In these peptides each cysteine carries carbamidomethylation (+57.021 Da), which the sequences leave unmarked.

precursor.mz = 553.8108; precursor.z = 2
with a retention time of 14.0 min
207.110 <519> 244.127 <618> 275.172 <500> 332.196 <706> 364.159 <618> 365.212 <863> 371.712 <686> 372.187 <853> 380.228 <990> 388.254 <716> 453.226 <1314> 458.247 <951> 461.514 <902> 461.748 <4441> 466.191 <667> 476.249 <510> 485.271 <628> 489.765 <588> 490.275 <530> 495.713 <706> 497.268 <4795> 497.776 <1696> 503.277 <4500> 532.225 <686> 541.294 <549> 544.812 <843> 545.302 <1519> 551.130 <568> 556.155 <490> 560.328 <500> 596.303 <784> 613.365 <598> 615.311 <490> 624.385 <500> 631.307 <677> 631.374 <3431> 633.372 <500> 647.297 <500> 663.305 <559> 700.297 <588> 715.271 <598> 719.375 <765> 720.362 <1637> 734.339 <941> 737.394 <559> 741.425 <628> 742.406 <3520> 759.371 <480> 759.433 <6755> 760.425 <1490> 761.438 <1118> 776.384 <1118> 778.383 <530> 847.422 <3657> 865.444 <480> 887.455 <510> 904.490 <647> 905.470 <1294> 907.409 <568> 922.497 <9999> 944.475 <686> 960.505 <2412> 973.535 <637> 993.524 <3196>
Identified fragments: [(244.127, "KD internal"), (371.712, "y6-NH3++"), (372.187, "QKD internal"), (380.228, "y6++"), (388.254, "y3+"), (458.247, "b4-H2O+"), (461.748, "y7++"), (476.249, "b4+"), (485.271, "y4-H2O+"), (497.268, "y8++"), (503.277, "y4+"), (544.812, "parent-H2O++"), (545.302, "parent-NH3++"), (613.365, "y5-H2O+"), (631.374, "y5+"), (719.375, "b6+"), (741.425, "y6-H2O+"), (742.406, "y6-NH3+"), (759.433, "y6+"), (847.422, "b7+"), (904.490, "y7-H2O+"), (905.470, "y7-NH3+"), (922.497, "y7+"), (960.505, "b8+"), (993.524, "y8+")]
Likeliest peptide: LAYQKDQLK [0.99]
Mods: none; Formula: C50H83N13O15; Calculated mass: 1105.6132 Da; Mass error: -5.5 ppm; Explained intensity: 68%; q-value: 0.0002; Organism: Mycobacterium phage; Residues whose order the peaks leave open: none

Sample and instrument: The origin of the sample is Mycobacterium phage Bxb1. Recorded for this sample: material: purified phage particles; extract: SDS lysate, S-trap tryptic digest. The proteins underwent trypsin digestion. The instrument in this experiment was timsTOF Pro 2.